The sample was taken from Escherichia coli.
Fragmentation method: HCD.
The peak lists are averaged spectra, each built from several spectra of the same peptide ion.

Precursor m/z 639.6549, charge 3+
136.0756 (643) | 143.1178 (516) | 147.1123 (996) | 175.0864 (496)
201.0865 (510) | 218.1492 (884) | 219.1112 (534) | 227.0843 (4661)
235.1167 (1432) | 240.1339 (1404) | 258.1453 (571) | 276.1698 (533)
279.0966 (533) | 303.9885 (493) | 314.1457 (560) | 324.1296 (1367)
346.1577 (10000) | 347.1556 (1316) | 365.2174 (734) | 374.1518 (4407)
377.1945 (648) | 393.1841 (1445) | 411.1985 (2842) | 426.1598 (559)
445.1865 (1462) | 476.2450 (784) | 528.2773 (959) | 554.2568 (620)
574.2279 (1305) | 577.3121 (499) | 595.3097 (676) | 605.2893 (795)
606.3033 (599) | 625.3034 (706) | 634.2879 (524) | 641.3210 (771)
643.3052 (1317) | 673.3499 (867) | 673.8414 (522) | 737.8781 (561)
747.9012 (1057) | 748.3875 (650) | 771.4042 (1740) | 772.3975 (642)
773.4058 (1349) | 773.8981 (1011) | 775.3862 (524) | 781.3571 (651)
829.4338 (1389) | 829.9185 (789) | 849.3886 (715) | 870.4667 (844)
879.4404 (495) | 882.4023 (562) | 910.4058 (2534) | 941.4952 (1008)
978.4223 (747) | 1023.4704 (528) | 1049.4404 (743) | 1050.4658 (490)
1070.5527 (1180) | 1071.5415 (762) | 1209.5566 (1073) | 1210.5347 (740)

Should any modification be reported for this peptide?
No modification to report.

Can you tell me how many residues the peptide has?
Residue count: 17.

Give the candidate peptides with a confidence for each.
DTRNFFELEGIAIPHGT
P(correct): 99%

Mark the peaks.
235.1167 (b4-H2O++), 314.1457 (y3), 393.1841 (y4-H2O), 411.1985 (y4), 577.3121 (y6-H2O), 595.3097 (y6), 605.2893 (b10++), 606.3033 (a5), 634.2879 (b5), 781.3571 (b6), 882.4023 (a7), 910.4058 (b7), 1023.4704 (b8), 1209.5566 (b10)

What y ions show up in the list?
y3, y4 and y6.

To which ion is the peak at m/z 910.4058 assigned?
The peak at m/z 910.4058 comes from b7, that is, the first 7 residues (DTRNFFE), charge 1+.

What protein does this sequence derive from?
PTS system galactitol-specific EIIC component (gatC, P69831), residues 167 to 183.